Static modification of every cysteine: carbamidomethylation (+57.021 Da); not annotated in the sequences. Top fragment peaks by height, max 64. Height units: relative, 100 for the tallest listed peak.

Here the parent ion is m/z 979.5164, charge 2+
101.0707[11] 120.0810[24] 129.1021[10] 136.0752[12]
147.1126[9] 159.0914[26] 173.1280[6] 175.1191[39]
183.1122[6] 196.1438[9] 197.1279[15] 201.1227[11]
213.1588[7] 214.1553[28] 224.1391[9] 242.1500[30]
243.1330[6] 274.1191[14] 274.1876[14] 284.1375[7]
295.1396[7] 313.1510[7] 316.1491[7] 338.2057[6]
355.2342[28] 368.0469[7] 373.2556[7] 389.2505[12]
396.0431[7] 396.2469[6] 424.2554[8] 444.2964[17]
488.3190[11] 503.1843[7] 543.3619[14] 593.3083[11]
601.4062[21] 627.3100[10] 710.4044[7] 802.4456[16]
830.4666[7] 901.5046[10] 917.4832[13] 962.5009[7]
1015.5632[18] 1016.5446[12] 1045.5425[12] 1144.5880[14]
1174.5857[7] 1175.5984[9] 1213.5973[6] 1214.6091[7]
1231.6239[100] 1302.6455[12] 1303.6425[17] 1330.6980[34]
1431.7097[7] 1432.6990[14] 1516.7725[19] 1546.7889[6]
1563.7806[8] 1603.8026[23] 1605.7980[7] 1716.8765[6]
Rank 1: QLLSWVSENANDIVTLR (prob. 99%)
Modifications: none
Formula: C86H140N24O28
Calculated mass: 1957.0269 Da
Mass error: -4.4 ppm
Bonds covered: 13 of 16
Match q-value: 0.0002
Protein match: Type II secretion system protein M (epsM, P41851)
Organism: Vibrio cholerae
Observed mass: 1957.018 Da
Matched peaks:
101.0707[11](a1) 120.0810[24](none) 129.1021[10](none) 136.0752[12](none)
147.1126[9](none) 159.0914[26](Imm-W) 173.1280[6](none) 175.1191[39](y1)
183.1122[6](none) 196.1438[9](none) 197.1279[15](none) 201.1227[11](none)
213.1588[7](int IV) 214.1553[28](a2) 224.1391[9](b2-H2O) 242.1500[30](b2)
243.1330[6](none) 274.1191[14](int SW) 274.1876[14](none) 284.1375[7](none)
295.1396[7](none) 313.1510[7](none) 316.1491[7](int VSE) 338.2057[6](b3-NH3)
355.2342[28](b3) 368.0469[7](none) 373.2556[7](none) 389.2505[12](y3)
396.0431[7](none) 396.2469[6](none) 424.2554[8](b4-H2O) 444.2964[17](none)
488.3190[11](y4) 503.1843[7](none) 543.3619[14](none) 593.3083[11](none)
601.4062[21](y5) 627.3100[10](none) 710.4044[7](none) 802.4456[16](none)
830.4666[7](y7) 901.5046[10](y8) 917.4832[13](none) 962.5009[7](none)
1015.5632[18](y9) 1016.5446[12](none) 1045.5425[12](none) 1144.5880[14](y10)
1174.5857[7](none) 1175.5984[9](none) 1213.5973[6](y11-H2O) 1214.6091[7](y11-NH3)
1231.6239[100](y11) 1302.6455[12](none) 1303.6425[17](none) 1330.6980[34](y12)
1431.7097[7](none) 1432.6990[14](none) 1516.7725[19](y13) 1546.7889[6](none)
1563.7806[8](none) 1603.8026[23](y14) 1605.7980[7](none) 1716.8765[6](y15)
Apparently also in the isolation window: ISWNDVESPSQFLEAGEQDCVVAVVR [z=3] - b2 201.12, y2 274.19, y3 373.26, y4 444.30, y5 543.36, y8 917.48, y9 1045.54, y10 1174.59, y12 1302.65

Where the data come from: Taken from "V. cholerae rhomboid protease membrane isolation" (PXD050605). Source organism: Vibrio cholerae O1 biovar El Tor str. N16961. Experimental condition: strain: N16961; material: membrane fraction; fraction: gel band 10. Peptides were produced with trypsin as the protease. Measured on Orbitrap Fusion Lumos.